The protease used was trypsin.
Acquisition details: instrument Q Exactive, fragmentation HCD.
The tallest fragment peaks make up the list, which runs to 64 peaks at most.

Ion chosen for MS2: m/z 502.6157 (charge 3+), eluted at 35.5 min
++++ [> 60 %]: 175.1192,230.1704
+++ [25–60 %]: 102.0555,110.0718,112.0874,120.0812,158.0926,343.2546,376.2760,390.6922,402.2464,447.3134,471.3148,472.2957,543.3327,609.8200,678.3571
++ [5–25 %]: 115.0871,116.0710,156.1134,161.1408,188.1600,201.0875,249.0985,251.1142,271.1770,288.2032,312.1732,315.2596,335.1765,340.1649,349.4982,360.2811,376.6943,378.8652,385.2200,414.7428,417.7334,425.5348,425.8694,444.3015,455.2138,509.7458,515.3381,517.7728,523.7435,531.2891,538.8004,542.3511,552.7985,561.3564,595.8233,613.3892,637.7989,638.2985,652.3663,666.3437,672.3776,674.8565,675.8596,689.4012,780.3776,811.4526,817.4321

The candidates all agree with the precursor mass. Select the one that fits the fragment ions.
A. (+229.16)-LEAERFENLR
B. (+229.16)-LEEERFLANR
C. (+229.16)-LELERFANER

(+229.16)-LEAERFENLR, listed as A. Matched b and y ions stand at 14 for A, 4 for B and 4 for C.

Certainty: near certain, 99%
Fragment ions: 175.1192 is y1, 288.2032 is y2, 402.2464 is y3, 531.2891 is y4, 678.3571 is y5, 417.7334 is y6^2, 517.7728 is y8^2, 343.2546 is b1, 472.2957 is b2, 543.3327 is b3, 672.3776 is b4, 414.7428 is b5^2, 552.7985 is b7^2, 609.8200 is b8^2, 158.0926 is y1-17, 271.1770 is y2-17, 385.2200 is y3-17, 817.4321 is y6-17, 811.4526 is b5-17, 315.2596 is a1, 444.3015 is a2, 515.3381 is a3, 201.0875 is EA internal, 102.0555 is immonium E, 112.0874 is immonium R-17, 120.0812 is immonium F, 230.1704 is whole tag